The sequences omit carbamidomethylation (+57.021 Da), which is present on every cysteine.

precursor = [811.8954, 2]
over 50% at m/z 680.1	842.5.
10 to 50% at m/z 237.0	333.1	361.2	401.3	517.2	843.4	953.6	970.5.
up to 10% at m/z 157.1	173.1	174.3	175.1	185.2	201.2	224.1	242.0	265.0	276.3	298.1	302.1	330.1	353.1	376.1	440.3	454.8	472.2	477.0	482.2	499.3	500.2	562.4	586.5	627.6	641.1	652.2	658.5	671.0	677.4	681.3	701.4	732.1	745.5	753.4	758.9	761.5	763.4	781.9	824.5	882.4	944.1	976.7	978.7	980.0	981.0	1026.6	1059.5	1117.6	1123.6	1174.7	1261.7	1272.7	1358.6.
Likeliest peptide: TYPSGFQPSPIDGTR
ID confidence: 0.99
Lower-ranked matches: none
Theoretical neutral mass: 1621.7736 Da
Error: +1.6 ppm
Share of listed intensity explained: 60%
Observed mass: 1621.776 Da
Order taken from the database: P10-D12
Fragment ions: 157.1 (y1-H2O+); 175.1 (y1+); 237.0 (a2+); 265.0 (b2+); 276.3 (y2+); 333.1 (y3+); 658.5 (y6+); 680.1 (y13++); 745.5 (y7+); 753.4 (a7+); 761.5 (y14++); 763.4 (b7-H2O+); 824.5 (y8-H2O+); 842.5 (y8+); 843.4 (y8+ 13C); 953.6 (y9-NH3+); 970.5 (y9+); 1117.6 (y10+); 1174.7 (y11+); 1261.7 (y12+); 1272.7 (b12-H2O+); 1358.6 (y13+)

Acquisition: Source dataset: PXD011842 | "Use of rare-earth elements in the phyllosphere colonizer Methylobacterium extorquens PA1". The sample under study is from Methylorubrum extorquens PA1. Sample details: strain: PA1; material: bacterial cells. The enzyme used for digestion was trypsin. Data were collected with HCD fragmentation on Orbitrap Fusion. Fragment tolerance: 0.5 m/z.